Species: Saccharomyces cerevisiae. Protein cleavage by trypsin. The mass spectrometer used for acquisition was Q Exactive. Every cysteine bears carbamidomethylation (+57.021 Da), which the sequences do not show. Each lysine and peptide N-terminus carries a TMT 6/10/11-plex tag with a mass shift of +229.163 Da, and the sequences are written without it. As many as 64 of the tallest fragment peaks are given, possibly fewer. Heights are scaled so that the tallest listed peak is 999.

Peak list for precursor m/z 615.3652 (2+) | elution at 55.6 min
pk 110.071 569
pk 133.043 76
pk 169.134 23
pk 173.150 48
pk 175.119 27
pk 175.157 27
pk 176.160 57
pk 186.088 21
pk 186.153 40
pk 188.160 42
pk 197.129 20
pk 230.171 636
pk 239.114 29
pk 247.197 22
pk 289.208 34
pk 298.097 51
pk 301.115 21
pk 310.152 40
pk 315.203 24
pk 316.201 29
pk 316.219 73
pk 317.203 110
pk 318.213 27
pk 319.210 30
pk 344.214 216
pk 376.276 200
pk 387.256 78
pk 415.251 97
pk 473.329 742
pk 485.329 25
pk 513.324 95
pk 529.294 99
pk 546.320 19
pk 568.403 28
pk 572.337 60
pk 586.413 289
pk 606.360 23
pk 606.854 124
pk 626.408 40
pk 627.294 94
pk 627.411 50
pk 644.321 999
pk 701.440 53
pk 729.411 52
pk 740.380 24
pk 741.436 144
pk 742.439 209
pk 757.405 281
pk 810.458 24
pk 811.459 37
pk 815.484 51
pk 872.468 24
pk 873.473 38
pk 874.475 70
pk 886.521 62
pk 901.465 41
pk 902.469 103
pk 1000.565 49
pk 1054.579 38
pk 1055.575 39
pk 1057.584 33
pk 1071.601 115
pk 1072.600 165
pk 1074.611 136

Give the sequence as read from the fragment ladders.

The neutral mass of the precursor (m/z 615.3652, 2+) is 1228.716 Da.

y ladder from the C-terminus, baseline water + proton = 19.018:
y1 376.276: +357.258 = K(+229.16)
y2 473.329: +97.053 = P
y3 586.413: +113.084 = L/I
y4 701.440: +115.027 = D
y5 815.484: +114.044 = N
y6 886.521: +71.037 = A
Subtract the last y ion from the whole peptide (MH+): 343.20 = N with the terminal +229.16

b ladder as read from the N-terminus, with a proton (1.007) as the base:
b1 344.214: +343.207 = N with the terminal +229.16
b2 415.251: +71.037 = A
b3 529.294: +114.043 = N
b4 644.321: +115.027 = D
b5 757.405: +113.084 = L/I
(MH+ - H2O) less the final b ion: 454.31 = a mass that would fit K(+229.16) + P

The matching sequence is NANDLPK, which has a calculated mass of 1228.718 Da. These steps cannot tell L from I.

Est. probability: 0.99
What each peak is: 186.09 int AN, 230.17 tag ion, 301.12 int AND, 316.22 a1, 344.21 b1, 376.28 y1, 387.26 a2, 415.25 b2, 473.33 y2, 529.29 b3, 568.40 y3-H2O, 586.41 y3, 606.36 precursor-H2O 2+, 606.85 precursor-NH3 2+, 627.29 b4-NH3, 644.32 b4, 701.44 y4, 729.41 a5, 740.38 b5-NH3, 757.41 b5, 815.48 y5, 886.52 y6